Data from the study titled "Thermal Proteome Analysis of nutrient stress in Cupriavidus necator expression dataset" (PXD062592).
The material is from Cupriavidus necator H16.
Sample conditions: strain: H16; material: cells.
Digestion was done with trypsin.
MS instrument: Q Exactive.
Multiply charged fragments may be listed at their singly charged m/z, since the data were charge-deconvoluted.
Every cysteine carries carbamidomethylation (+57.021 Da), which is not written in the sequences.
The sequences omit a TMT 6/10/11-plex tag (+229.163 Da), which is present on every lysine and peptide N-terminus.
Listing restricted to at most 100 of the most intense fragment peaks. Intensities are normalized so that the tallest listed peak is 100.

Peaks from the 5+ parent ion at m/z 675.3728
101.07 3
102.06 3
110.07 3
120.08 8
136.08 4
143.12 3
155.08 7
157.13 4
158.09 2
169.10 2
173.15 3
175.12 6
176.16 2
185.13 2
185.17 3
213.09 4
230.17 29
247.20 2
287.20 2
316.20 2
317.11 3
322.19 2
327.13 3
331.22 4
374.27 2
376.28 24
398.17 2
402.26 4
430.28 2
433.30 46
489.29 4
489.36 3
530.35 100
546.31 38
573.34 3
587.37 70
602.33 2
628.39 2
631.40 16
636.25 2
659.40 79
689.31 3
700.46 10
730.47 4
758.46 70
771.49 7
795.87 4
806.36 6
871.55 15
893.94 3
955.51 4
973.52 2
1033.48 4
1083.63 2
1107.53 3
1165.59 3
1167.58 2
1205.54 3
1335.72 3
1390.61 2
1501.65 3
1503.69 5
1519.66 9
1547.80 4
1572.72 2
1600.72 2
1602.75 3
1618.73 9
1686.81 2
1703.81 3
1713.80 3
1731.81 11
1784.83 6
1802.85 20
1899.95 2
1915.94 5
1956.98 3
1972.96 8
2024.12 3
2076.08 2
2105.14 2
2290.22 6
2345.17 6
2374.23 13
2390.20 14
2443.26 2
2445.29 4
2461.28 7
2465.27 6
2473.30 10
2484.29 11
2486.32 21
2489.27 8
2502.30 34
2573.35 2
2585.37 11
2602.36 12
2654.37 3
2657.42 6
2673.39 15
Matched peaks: 376.28 -> y1 +K, 433.30 -> y2 +G, 530.35 -> y3 +P, 587.37 -> y4 +G, 700.46 -> y5 +I, 771.49 -> y6 +A, 1547.80 -> y13, 2105.14 -> y16 +AEK, 2290.22 -> y18 +NA, 2502.30 -> y20 +PD, 331.22 -> b1 +T, 402.26 -> b2 +A, 489.29 -> b3 +S, 546.31 -> b4 +G, 659.40 -> b5 +I, 758.46 -> b6 +V, 871.55 -> b7 +I, 1083.63 -> b9 +PD, 2076.08 -> b16, 2390.20 -> b19 +QGE, 2489.27 -> b20 +V, 2602.36 -> b21 +L, 2673.39 -> b22 +A, 2484.29 -> y20-18, 374.27 -> a2, 631.40 -> a5, 730.47 -> a6, 2461.28 -> a20, 155.08 -> GP internal, 157.13 -> LA-28 internal, 185.13 -> LA internal, 213.09 -> PD internal, 327.13 -> PDN internal, 398.17 -> PDNA internal, 101.07 -> imm Q, 102.06 -> imm E, 230.17 -> cleaved tag
Best hit: TASGIVIPDNAAEKPDQGEVLAIGPGK with a potassium ion in place of a proton (+37.956 Da); the site is not settled
Confidence: fairly high
Protein: Co-chaperonin GroES (groES, Q0KDR8)